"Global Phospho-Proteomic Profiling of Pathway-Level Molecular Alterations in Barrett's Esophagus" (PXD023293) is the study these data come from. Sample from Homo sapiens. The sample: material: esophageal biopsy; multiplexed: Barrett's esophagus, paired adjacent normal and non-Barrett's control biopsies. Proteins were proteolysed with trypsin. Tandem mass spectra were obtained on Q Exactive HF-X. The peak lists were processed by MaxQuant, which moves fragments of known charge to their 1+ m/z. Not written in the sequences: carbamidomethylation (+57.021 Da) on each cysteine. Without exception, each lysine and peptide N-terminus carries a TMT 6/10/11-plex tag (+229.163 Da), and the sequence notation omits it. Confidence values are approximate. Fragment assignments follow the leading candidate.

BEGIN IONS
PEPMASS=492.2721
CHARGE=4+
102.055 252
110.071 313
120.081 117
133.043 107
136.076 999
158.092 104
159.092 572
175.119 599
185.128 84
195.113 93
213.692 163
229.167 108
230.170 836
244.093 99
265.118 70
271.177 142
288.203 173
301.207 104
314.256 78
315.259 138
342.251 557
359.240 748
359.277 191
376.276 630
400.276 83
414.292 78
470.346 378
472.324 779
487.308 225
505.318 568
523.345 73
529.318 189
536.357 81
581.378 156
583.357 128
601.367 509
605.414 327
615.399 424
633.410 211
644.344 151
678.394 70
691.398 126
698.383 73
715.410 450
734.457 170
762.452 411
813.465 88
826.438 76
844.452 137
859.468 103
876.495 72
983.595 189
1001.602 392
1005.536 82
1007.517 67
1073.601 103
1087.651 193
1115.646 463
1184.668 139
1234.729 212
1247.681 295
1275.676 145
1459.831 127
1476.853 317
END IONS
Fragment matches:
376.276  y1
505.318  y2
691.398  y3
301.207  b1
414.292  b2
529.318  b3
644.344  b4
1001.602  b5
1115.646  b6
1275.676  b7
487.308  y2-H2O
983.595  b5-H2O
1087.651  a6
1247.681  a7
102.055  E immonium
133.043  C(cam) immonium
159.092  W immonium
230.170  whole tag
Match: ALDDKNCWEK
How sure: secure, 99%
Mods: only the fixed ones
Formula: C78[13C]12H143N18[15N]3O25S
Monoisotopic mass: 1965.0598 Da
Precursor mass error: -0.3 ppm
Intensity explained: 34%
Cleavages seen: 9 of 9
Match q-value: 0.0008
Protein match: Coatomer subunit alpha (COPA, P53621)
Location: 667-676
Species: Homo sapiens